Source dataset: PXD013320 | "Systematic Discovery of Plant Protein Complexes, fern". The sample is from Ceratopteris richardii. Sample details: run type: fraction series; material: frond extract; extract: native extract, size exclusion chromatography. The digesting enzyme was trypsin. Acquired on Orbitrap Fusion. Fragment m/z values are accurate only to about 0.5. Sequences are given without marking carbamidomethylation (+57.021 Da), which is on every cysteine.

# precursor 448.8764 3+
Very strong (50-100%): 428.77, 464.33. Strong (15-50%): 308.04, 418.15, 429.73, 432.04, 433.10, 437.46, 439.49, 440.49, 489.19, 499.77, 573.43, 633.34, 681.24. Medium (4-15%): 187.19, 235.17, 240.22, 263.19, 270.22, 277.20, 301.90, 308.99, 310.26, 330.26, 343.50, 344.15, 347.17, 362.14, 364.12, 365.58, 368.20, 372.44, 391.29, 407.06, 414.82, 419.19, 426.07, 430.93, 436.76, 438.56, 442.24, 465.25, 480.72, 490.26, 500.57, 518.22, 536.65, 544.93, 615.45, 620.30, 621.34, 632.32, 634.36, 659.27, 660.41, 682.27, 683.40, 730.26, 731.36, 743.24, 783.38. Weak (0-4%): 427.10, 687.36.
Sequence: HAGMAM(ox)AGLAADGR (confidence 60%); or HAGM(ox)AMAGLAADGR (confidence 35%)
Taxon: Ceratopteris richardii
Measured neutral mass: 1343.607 Da
Peak labels (first sequence):
- 428.77: b9++
- 464.33: b10++
- 418.15: y4
- 489.19: y5
- 439.49: y9++
- 499.77: b11++
- 308.04: b6++
- 490.26: y5 13C
- 347.17: y3
- 743.24: b8
- 343.50: b7++
- 372.44: b8++
- 419.19: y4 13C
- 659.27: y7
- 330.26: y7++
- 730.26: y8